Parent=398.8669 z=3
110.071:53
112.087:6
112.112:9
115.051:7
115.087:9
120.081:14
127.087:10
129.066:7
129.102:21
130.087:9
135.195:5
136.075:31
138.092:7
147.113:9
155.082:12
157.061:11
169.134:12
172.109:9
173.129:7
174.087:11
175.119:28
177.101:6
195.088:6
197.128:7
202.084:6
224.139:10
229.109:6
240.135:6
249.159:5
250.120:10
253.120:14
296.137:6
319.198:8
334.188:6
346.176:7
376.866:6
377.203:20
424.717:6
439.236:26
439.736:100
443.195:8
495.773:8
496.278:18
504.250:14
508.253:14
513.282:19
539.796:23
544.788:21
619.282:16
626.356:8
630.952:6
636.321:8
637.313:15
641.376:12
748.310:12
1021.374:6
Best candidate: (+26.02)-LGIHEDSQNR
Est. probability: 80%
Fragment assignments:
- 175.119: y1 +R
- 504.250: y4 +SQN
- 619.282: y5 +D
- 748.310: y6 +E
- 443.195: y7 2+ +H
- 197.128: b2 +(+26.02)-LG
- 224.139: b4 2+ +IH
- 346.176: b6 2+ +ED
- 112.112: a1
- 169.134: a2
- 110.071: imm. H
- 112.087: imm. R-NH3

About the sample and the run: Organism of origin: Mus musculus. Sample details: strain: Flp-In T-REx 293; material: cells; genotype: TBLR1 knockout; treatment: bait: wild-type TBLR1-mCherry. The digest was prepared with trypsin. Peptides were fragmented with HCD.